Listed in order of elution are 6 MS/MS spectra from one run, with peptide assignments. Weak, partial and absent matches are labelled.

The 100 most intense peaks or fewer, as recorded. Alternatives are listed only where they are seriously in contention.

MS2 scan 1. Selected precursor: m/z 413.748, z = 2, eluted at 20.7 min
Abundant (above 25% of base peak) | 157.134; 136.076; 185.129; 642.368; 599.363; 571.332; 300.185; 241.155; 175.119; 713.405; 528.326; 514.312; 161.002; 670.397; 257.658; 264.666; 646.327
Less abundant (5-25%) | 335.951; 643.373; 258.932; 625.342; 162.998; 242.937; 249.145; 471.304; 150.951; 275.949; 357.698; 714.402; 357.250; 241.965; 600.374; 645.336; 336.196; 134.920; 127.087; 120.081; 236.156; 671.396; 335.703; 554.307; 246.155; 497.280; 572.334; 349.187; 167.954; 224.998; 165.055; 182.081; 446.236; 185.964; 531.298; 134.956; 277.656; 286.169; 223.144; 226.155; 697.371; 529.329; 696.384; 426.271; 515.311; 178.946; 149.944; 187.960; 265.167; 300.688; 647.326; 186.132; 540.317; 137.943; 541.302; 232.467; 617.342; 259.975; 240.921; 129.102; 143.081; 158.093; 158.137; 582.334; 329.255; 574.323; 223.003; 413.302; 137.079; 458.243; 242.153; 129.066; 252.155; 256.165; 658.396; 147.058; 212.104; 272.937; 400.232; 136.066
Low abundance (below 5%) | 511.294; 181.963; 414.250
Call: LAAGPK[Carbamyl]AR
Chance of being right: 90%
Matched intensity: 38% | Protein: Nicotinate phosphoribosyltransferase (PTSG_10034, F2UPB4) | Species: Salpingoeca rosetta
Annotation:
157.134  a(2)
158.093  y(1)-NH3
158.137  a(2) isotope
175.119  y(1)
185.129  b(2)
186.132  b(2) isotope
246.155  y(2)
249.145  y(4)-NH3²⁺
256.165  b(3)
257.658  y(4)²⁺
277.656  y(5)-NH3²⁺
286.169  y(5)²⁺
400.232  y(3)-NH3
497.280  y(4)-NH3
514.312  y(4)
515.311  y(4) isotope
554.307  y(5)-NH3
571.332  y(5)
572.334  y(5) isotope
625.342  y(6)-NH3
642.368  y(6)
643.373  y(6) isotope
696.384  y(7)-NH3
713.405  y(7)
714.402  y(7) isotope

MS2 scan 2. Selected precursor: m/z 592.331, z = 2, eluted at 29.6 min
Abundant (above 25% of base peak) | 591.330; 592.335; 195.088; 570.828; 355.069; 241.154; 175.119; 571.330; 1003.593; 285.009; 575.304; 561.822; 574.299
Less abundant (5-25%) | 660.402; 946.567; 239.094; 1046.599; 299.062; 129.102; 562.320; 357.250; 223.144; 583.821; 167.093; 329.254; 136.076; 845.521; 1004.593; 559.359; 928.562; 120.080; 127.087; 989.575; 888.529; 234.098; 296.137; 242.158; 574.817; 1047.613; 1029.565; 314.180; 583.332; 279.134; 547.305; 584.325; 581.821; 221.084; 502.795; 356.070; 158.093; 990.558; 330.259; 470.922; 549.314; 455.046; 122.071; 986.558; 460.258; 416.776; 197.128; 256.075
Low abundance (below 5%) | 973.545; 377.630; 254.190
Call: HGTGK[Carbamyl]TSLLAR
Chance of being right: 90%
Matched intensity: 31% | Protein: DUF4062 domain-containing protein (PTSG_10922, F2URE3) | Species: Salpingoeca rosetta
Annotation:
158.093  y(1)-NH3
167.093  a(2)
175.119  y(1)
195.088  b(2)
296.137  b(3)
559.359  y(5)
583.332  p-H2O²⁺
583.821  p-NH3²⁺
584.325  p-NH3²⁺ isotope
592.335  p²⁺
660.402  y(6)
888.529  y(8)
989.575  y(9)
1029.565  y(10)-NH3
1046.599  y(10)

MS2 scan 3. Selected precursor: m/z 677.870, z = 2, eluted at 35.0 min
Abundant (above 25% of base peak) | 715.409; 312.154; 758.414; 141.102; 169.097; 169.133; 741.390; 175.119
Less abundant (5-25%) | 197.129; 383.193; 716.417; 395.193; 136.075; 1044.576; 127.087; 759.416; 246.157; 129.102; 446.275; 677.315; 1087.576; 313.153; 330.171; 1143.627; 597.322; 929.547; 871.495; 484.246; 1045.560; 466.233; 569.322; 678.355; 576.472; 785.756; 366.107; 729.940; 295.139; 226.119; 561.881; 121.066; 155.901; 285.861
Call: APVDTLPSQK[Carbamyl]QK
Chance of being right: 90%
Matched intensity: 47% | Protein: threonine--tRNA ligase (PTSG_08435, F2UJP0) | Species: Salpingoeca rosetta
Annotation:
129.102  y(1)-H2O
141.102  a(2)
169.097  b(2)
295.139  PSQ-H2O internal
312.154  PVD internal
313.153  PSQ internal
383.193  b(4)
446.275  y(3)
466.233  b(5)-H2O
484.246  b(5)
597.322  b(6)
741.390  y(6)-NH3
758.414  y(6)
759.416  y(6) isotope
871.495  y(7)
1087.576  y(9)

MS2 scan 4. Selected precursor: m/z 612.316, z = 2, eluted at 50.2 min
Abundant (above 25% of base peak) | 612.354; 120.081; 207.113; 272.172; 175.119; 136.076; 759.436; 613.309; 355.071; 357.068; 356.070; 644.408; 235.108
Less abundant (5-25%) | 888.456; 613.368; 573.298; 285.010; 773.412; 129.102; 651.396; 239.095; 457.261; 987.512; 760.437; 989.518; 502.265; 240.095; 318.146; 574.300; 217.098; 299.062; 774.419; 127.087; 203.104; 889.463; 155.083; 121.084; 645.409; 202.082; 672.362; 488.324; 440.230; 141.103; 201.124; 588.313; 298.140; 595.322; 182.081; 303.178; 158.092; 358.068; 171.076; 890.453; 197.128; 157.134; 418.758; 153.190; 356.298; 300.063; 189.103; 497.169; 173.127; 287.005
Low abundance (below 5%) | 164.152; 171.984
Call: SFVDTVAPTER via the M+2 peak
Chance of being right: 90%
Matched intensity: 33% | Protein: Tln1 protein (PTSG_01204, F2U141) | Species: Salpingoeca rosetta
Annotation:
120.081  F immonium
121.084  F immonium isotope
158.092  y(1)-NH3
175.119  y(1)
207.113  a(2)
217.098  b(2)-H2O
235.108  b(2)
502.265  y(4)
573.298  y(5)
574.300  y(5) isotope
672.362  y(6)
773.412  y(7)
774.419  y(7) isotope
888.456  y(8)
889.463  y(8) isotope
987.512  y(9)

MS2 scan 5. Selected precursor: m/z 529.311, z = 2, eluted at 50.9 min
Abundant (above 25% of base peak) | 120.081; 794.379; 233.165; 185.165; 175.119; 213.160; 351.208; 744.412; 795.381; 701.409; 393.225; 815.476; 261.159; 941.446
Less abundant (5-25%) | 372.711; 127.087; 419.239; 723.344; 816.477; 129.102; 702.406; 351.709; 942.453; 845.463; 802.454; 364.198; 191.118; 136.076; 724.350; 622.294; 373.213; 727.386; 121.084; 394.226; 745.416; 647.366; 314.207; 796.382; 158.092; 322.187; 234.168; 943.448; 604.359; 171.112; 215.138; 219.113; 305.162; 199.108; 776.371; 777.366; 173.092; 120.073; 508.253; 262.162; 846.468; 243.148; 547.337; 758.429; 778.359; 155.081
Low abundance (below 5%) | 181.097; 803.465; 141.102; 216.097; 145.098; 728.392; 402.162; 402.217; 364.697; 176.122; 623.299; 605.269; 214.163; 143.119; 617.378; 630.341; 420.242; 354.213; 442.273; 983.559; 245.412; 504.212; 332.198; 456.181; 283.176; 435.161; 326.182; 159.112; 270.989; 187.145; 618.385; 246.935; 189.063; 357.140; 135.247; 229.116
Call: VLTPGK[Carbamyl]PFR
Chance of being right: 75%
Annotation:
120.081  F immonium
121.084  F immonium isotope
158.092  y(1)-NH3
175.119  y(1)
176.122  y(1) isotope
185.165  a(2)
213.160  b(2)
214.163  b(2) isotope
305.162  y(2)-NH3
314.207  b(3)
322.187  y(2)
326.182  PGK[Carbamyl] internal
364.198  y(6)-NH3²⁺
364.697  y(6)-NH3²⁺ isotope
372.711  y(6)²⁺
373.213  y(6)²⁺ isotope
402.217  y(3)-NH3
419.239  y(3)
420.242  y(3) isotope
630.341  y(5)-NH3
647.366  y(5)
727.386  y(6)-NH3
728.392  y(6)-NH3 isotope
744.412  y(6)
745.416  y(6) isotope
845.463  y(7)
846.468  y(7) isotope

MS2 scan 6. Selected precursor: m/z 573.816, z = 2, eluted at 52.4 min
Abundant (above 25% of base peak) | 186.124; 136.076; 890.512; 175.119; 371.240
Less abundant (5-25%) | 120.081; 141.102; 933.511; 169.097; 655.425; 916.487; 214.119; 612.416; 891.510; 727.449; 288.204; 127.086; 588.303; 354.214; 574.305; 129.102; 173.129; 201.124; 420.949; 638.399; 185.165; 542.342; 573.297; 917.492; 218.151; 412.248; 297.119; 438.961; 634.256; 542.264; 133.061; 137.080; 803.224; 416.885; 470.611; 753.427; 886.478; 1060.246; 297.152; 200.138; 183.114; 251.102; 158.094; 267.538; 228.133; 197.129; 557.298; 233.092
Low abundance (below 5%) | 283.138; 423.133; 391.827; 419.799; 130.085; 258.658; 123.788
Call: NVYDLK[Carbamyl]PVR
Chance of being right: 90%
Matched intensity: 46% | Protein: Dynein heavy chain 6 (PTSG_11867, F2U1T2) | Species: Salpingoeca rosetta
Annotation:
136.076  Y immonium
137.080  Y immonium isotope
158.094  y(1)-NH3
175.119  y(1)
186.124  a(2)
197.129  PV internal
214.119  b(2)
354.214  y(3)-NH3
371.240  y(3)
542.342  y(4)
638.399  y(5)-NH3
655.425  y(5)
753.427  y(6)-NH3
916.487  y(7)-NH3
917.492  y(7)-NH3 isotope
933.511  y(7)

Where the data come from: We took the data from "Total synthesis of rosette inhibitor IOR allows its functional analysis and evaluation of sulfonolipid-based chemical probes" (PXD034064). Protein digestion was performed with trypsin.